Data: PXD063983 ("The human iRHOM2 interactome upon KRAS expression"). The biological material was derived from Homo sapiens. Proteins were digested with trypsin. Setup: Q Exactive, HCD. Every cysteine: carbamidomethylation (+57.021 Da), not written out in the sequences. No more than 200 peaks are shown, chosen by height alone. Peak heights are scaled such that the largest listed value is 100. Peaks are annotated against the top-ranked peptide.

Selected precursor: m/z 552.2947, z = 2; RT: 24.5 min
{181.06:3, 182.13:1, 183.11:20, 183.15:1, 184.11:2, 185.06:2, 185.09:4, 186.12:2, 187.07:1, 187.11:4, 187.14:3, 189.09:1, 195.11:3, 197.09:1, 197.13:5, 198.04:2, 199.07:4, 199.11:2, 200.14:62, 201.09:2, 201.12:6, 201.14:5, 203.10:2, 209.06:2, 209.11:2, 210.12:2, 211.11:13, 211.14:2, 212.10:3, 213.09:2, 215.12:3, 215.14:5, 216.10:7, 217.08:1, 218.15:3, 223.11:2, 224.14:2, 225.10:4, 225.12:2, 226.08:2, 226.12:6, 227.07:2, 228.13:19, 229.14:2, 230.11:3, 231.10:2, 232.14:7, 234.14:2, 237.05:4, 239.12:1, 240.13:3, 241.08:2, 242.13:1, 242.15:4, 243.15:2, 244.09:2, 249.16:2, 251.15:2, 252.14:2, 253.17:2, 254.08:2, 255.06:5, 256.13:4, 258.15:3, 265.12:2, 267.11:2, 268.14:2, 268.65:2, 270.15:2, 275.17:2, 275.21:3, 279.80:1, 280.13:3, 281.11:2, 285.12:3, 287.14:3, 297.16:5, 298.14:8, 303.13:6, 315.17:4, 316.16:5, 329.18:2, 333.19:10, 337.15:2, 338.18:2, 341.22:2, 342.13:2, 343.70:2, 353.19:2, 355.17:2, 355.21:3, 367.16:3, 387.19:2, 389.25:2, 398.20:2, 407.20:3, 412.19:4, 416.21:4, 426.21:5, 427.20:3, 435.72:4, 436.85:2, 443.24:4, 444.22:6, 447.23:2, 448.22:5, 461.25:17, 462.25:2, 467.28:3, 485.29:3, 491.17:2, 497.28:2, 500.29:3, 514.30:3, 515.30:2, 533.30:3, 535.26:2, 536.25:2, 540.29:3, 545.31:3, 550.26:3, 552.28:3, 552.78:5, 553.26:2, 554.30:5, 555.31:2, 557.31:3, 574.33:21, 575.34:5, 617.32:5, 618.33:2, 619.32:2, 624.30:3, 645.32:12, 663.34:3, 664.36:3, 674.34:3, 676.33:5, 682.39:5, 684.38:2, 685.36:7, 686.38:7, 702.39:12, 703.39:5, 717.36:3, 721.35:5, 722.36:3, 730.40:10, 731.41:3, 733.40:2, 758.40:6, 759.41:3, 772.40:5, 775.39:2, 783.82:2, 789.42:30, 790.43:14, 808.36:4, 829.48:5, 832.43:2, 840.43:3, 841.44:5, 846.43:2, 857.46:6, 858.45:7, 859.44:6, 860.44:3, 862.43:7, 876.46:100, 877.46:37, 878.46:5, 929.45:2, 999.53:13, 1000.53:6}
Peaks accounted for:
* 232.14 = y2
* 333.19 = y3
* 461.25 = y4
* 574.33 = y5
* 702.39 = y6
* 789.42 = y7
* 876.46 = y8
* 228.13 = b2
* 315.17 = b3
* 215.12 = y2-NH3
* 316.16 = y3-NH3
* 443.24 = y4-H2O
* 444.22 = y4-NH3
* 684.38 = y6-H2O
* 685.36 = y6-NH3
* 772.40 = y7-NH3
* 858.45 = y8-H2O
* 210.12 = b2-H2O
* 211.11 = b2-NH3
* 297.16 = b3-H2O
* 298.14 = b3-NH3
* 200.14 = a2
* 183.11 = internal LS-H2O
* 201.12 = internal LS
* 212.10 = internal QT-H2O
* 216.10 = internal SQ
* 230.11 = internal QT
* 242.15 = internal QL
* 285.12 = internal SSQ-H2O
* 287.14 = internal QTG
* 303.13 = internal SSQ
* 329.18 = internal SQL
* 416.21 = internal LSSQ
* 201.14 = a2 iso1
* 229.14 = b2 iso1
* 575.34 = y5 iso1
* 703.39 = y6 iso1
* 790.43 = y7 iso1
* 859.44 = y8-H2O iso1
* 877.46 = y8 iso1
* 878.46 = y8 iso2
Assignment: NLSSQLQTGR
Probability correct: 99%
Modified residues: none | Elemental formula: C44H78N16O17 | Theoretical neutral mass: 1102.5731 Da | Error: +1.6 ppm | Matched intensity: 55% | Cleavages seen: 7 of 9 | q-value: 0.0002 | Protein's organism: Homo sapiens | Precursor neutral mass: 1102.575 Da | Residues whose order the peaks leave open: N1-L2, G9-R10